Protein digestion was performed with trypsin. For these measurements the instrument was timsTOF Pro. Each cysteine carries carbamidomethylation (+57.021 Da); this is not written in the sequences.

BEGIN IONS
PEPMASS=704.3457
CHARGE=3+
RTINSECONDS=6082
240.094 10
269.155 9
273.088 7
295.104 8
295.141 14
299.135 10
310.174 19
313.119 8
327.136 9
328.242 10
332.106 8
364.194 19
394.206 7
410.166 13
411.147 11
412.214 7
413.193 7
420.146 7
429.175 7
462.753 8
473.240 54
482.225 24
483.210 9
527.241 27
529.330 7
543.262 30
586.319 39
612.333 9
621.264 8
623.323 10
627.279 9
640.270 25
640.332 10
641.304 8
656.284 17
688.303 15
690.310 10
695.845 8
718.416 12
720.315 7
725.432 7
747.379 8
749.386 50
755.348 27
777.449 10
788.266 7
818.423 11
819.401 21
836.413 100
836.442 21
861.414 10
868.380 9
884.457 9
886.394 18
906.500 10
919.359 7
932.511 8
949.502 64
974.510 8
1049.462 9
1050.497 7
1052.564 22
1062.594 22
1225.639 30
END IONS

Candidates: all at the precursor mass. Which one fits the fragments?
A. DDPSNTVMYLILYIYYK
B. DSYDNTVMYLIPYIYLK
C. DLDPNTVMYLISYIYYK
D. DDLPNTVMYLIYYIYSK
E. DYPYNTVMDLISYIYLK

Option: C; peptide: DLDPNTVMYLISYIYYK. Count of matched b and y ions: 4 for A, 0 for B, 13 for C, 9 for D and 0 for E.

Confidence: confident
Fragment ions: 310.174 y2 +YK, 473.240 y3 +Y, 586.319 y4 +I, 749.386 y5 +Y, 836.413 y6 +S, 949.502 y7 +I, 1062.594 y8 +L, 1225.639 y9 +Y, 884.457 y14(2+), 656.284 b6, 755.348 b7 +V, 886.394 b8 +M, 1049.462 b9 +Y, 818.423 y6-H2O, 819.401 y6-NH3, 868.380 b8-H2O, 543.262 int. PNTVM